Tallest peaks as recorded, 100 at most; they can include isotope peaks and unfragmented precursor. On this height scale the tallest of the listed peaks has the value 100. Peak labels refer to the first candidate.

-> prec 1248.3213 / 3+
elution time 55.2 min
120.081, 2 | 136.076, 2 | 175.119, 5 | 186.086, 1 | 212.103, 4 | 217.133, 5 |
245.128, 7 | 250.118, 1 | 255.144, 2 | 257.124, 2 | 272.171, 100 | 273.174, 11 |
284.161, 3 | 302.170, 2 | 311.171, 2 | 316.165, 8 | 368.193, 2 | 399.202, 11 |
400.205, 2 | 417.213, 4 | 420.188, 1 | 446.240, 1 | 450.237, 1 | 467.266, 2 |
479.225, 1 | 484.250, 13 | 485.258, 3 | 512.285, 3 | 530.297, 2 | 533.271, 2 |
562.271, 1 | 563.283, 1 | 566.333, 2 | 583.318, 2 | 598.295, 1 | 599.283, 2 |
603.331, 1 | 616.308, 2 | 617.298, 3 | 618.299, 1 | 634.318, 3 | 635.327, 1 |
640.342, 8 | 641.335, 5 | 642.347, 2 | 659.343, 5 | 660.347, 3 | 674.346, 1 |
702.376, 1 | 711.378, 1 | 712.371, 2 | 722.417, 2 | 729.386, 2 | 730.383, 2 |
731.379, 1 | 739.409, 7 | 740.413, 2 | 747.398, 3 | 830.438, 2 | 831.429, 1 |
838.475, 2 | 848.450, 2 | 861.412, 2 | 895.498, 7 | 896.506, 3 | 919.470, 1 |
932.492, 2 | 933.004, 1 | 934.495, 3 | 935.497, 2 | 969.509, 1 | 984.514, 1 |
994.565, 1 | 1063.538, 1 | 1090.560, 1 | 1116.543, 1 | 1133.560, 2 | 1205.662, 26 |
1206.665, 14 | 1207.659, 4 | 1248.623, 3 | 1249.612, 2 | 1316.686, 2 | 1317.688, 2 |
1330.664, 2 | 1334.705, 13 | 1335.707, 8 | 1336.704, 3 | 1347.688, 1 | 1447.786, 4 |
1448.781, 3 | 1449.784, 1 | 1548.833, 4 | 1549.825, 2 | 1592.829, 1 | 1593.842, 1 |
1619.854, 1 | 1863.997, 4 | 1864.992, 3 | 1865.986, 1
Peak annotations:
y(1) 175.119
y(2) 272.171
y(4) 484.250
y(5) 583.318
y(6) 640.342
y(7) 739.409
y(8) 838.475
y(9) 895.498
y(10) 994.565
y(12) 1205.662
y(12)^2 603.331
y(13) 1334.705
y(14) 1447.786
y(15) 1548.833
y(16) 1619.854
y(18) 1863.997
y(18)^2 932.492
b(3) 302.170
b(5) 563.283
b(6) 634.318
b(7) 747.398
b(8) 848.450
b(12) 1347.688
b(12)^2 674.346
y(2)-NH3 255.144
y(13)-H2O 1316.686
y(13)-NH3 1317.688
y(13)-NH3^2 659.343
b(3)-H2O 284.161
b(6)-H2O 616.308
b(6)-NH3 617.298
b(7)-H2O 729.386
b(7)-NH3 730.383
b(8)-H2O 830.438
b(8)-NH3 831.429
b(10)-NH3 1116.543
b(12)-NH3 1330.664
NA internal 186.086
PN internal 212.103
PF-CO internal 217.133
PF internal 245.128
AAN internal 257.124
PNV internal 311.171
PFA internal 316.165
PNVG internal 368.193
PFAT internal 417.213
AANY internal 420.188
LFNA internal 446.240
YPFA internal 479.225
PFATI internal 530.297
imm. F 120.081
imm. Y 136.076
y(2) 13C 273.174
y(4) 13C 485.258
b(6)-NH3 13C 618.299
y(7) 13C 740.413
y(9) 13C 896.506
y(12) 13C 1206.665
y(12) 13C2 1207.659
y(13) 13C 1335.707
y(13) 13C2 1336.704
y(14) 13C 1448.781
y(14) 13C2 1449.784
y(15) 13C 1549.825
y(18) 13C 1864.992
y(18) 13C2 1865.986
Proposed sequence: STLFNALTK[+42.0106]N[+0.9840]DVLAANYPFATIEPNVGVVGVPDPR
Conf.: 0.45
Also possible: STLFNALTK[+42.0106]NDVLAANYPFATIEPNVGVVGVPDPR at M+1 (prob. 0.40)
Measured neutral mass: 3741.942 Da

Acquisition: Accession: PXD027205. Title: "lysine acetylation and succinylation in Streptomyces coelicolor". Taxon: Streptomyces coelicolor. Sample details: strain: M145; material: mycelium cells; medium: TSB with 50 mM glucose; time: log phase, 2 days. Protein digestion was performed with trypsin. The instrument in this experiment was Q Exactive HF-X; ions were fragmented by HCD.